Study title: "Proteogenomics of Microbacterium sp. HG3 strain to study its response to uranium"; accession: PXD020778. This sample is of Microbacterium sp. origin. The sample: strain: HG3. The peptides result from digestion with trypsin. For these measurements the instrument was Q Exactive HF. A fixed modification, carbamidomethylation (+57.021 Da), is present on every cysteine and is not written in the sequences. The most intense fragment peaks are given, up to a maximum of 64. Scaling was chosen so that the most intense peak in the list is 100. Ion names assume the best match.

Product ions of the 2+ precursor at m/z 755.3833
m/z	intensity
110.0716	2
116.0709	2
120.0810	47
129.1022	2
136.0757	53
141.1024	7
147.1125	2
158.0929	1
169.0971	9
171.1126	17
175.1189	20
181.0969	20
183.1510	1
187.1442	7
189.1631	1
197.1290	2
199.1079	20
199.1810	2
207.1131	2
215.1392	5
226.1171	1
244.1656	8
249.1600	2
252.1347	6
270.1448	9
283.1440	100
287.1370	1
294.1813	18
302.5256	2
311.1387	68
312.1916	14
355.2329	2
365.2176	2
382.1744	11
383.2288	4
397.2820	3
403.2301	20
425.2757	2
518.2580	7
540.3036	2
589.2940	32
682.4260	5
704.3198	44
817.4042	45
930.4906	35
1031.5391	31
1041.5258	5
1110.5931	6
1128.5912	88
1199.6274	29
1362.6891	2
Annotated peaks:
F immonium	120.0810
Y immonium	136.0757
AP-CO internal	141.1024
y1-NH3	158.0929
AP internal	169.0971
PT-CO internal	171.1126
y1	175.1189
PT-H2O internal	181.0969
TL-CO internal	187.1442
TL-H2O internal	197.1290
PT internal	199.1079
TL internal	215.1392
APT-H2O internal	252.1347
APT internal	270.1448
a2	283.1440
y2-NH3	287.1370
PTL-H2O internal	294.1813
b2	311.1387
PTL internal	312.1916
b3	382.1744
APTL internal	383.2288
y3	403.2301
PTLI internal	425.2757
y4	518.2580
PTLID internal	540.3036
y5	589.2940
y6	704.3198
y7	817.4042
y8	930.4906
y9	1031.5391
y10	1128.5912
y11	1199.6274
y12	1362.6891
Candidates, best first:
* FYAPTLIDADVER (0.99)
Modified residues: none | Molecular formula: C69H104N16O22 | Calculated mass: 1508.7511 Da | Precursor mass error: +0.6 ppm | Intensity explained: 94% | Observed mass: 1508.752 Da